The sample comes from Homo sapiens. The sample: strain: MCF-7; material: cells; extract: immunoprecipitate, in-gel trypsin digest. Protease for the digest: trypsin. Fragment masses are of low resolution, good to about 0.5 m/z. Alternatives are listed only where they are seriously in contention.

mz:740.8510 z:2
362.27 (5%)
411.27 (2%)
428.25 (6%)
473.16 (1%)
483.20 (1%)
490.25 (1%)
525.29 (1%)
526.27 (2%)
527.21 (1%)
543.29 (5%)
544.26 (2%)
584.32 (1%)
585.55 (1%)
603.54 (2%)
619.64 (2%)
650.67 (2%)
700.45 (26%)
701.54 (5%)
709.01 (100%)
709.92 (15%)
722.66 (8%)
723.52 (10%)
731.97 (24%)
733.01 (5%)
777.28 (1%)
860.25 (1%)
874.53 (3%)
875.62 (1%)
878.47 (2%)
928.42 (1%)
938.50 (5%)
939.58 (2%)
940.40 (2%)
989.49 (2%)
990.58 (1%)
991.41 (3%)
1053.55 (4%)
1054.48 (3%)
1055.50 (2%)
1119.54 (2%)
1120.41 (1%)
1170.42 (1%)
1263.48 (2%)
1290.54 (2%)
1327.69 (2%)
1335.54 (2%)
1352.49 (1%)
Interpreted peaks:
362.27,y3
411.27,b4-NH3
428.25,b4
526.27,b5-NH3
527.21,b5-NH3 isotope
543.29,b5
544.26,b5 isotope
603.54,y5
731.97,precursor-H2O++
938.50,y8
939.58,y8 isotope
991.41,b9
1053.55,y9
1054.48,y9 isotope
1119.54,b10
1120.41,b10 isotope
Candidate: (+26)-KGTDDSM(ox)TLQSQK (weak, 60%) / other (weak, 40%)
Measured neutral mass: 1479.687 Da